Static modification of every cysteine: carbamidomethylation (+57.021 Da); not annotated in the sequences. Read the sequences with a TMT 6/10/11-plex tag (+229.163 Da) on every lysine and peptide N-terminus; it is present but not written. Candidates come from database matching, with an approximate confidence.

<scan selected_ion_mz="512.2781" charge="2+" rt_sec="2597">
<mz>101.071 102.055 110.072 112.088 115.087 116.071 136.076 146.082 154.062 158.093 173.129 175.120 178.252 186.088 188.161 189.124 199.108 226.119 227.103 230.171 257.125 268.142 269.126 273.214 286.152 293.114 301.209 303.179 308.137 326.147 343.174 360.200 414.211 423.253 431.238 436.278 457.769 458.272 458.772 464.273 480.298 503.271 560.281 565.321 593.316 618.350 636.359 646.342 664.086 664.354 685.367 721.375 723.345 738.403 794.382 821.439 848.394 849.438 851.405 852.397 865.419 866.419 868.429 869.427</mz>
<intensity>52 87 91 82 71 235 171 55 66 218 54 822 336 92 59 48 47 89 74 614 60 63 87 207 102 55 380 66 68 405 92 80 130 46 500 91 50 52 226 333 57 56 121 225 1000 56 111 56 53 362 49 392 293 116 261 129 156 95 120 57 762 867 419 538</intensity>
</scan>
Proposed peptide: AYEAGQR - secure, 99%
PTMs: only the fixed ones | Chemical formula: C41[13C]4H71N12[15N]O14 | Precursor mass error: +6.7 ppm | Explained intensity: 55% | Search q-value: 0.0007 | Organism: Desulfitobacterium hafniense | Precursor neutral mass: 1022.542 Da
Assignments: 175.120 is y1 | 303.179 is y2 | 360.200 is y3 | 431.238 is y4 | 560.281 is y5 | 723.345 is y6 | 301.209 is b1 | 464.273 is b2 | 593.316 is b3 | 664.354 is b4 | 721.375 is b5 | 849.438 is b6 | 158.093 is y1-NH3 | 286.152 is y2-NH3 | 343.174 is y3-NH3 | 414.211 is y4-NH3 | 646.342 is b4-H2O | 273.214 is a1 | 436.278 is a2 | 565.321 is a3 | 636.359 is a4 | 821.439 is a6 | 503.271 is precursor-H2O^2 | 186.088 is internal GQ | 257.125 is internal AGQ | 293.114 is internal YE | 101.071 is immonium Q | 102.055 is immonium E | 112.088 is immonium R-NH3 | 136.076 is immonium Y | 230.171 is intact tag

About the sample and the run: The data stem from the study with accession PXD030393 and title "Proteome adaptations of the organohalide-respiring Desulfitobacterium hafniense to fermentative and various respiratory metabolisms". Organism(s): Desulfitobacterium hafniense DCB-2. The sample: strain: DCB-2; material: cells; extract: OFF-Gel peptide fraction; fraction: 08. Proteins were proteolysed with trypsin. Spectra were acquired by HCD fragmentation; the instrument was Orbitrap Fusion Lumos.